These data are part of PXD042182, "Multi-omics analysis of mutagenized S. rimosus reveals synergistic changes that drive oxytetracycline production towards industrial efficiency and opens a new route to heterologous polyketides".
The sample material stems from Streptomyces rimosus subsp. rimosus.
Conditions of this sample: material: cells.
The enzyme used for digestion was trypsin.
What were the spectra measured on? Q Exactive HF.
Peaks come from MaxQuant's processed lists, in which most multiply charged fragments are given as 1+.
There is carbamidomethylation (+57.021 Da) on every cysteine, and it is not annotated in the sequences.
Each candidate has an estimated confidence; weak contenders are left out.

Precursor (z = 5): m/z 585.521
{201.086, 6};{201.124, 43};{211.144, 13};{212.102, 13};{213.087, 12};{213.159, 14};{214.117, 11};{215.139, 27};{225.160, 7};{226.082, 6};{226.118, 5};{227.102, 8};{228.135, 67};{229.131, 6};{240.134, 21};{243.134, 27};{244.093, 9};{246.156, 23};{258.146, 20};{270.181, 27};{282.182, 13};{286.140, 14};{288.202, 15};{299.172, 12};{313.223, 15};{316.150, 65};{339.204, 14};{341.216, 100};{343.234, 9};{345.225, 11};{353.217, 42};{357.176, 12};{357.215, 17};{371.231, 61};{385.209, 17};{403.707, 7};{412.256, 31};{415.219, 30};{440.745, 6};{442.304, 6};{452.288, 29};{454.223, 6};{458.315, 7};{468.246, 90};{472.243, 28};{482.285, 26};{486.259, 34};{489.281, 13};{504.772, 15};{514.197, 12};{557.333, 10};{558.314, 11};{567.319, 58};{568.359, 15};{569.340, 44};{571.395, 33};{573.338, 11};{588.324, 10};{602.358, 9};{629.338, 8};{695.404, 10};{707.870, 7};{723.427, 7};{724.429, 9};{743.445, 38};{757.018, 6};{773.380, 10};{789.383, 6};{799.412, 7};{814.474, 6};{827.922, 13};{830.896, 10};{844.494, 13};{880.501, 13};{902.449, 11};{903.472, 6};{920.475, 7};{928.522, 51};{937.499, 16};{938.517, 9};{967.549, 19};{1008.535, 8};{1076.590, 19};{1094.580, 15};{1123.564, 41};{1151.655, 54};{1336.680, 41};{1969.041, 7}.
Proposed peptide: LSVALVSEHASPLAVLGGVDAGGQNVHVAR, probability 90%
PTMs: none; Formula: C127H211N39O40; Explained intensity: 36%; Bond coverage: 12 of 29; Source protein: D-inositol 3-phosphate glycosyltransferase (mshA1, A0ABY3YWS4); Position in protein: 11-40; Organism: Streptomyces rimosus; Measured neutral mass: 2922.569 Da
Fragment ions:
* 228.135 = int. LGG
* 316.150 = int. VSE
* 371.231 = b4
* 201.124 = b2
* 353.217 = b4-H2O
* 1123.564 = y11
* 1336.680 = y14
* 270.181 = int. VLG
* 482.285 = y4
* 246.156 = y2
* 240.134 = int. SVA-H2O
* 258.146 = int. SVA
* 1076.590 = b11-H2O
* 937.499 = y9
* 504.772 = y10^2
* 1094.580 = b11
* 286.140 = int. VDA
* 282.182 = b3-H2O
* 214.117 = int. GGV
* 345.225 = y3
* 695.404 = y6
* 244.093 = int. DAG
* 343.234 = a4
* 1008.535 = y10
* 920.475 = y9-NH3
* 440.745 = y8^2
* 229.131 = y2-NH3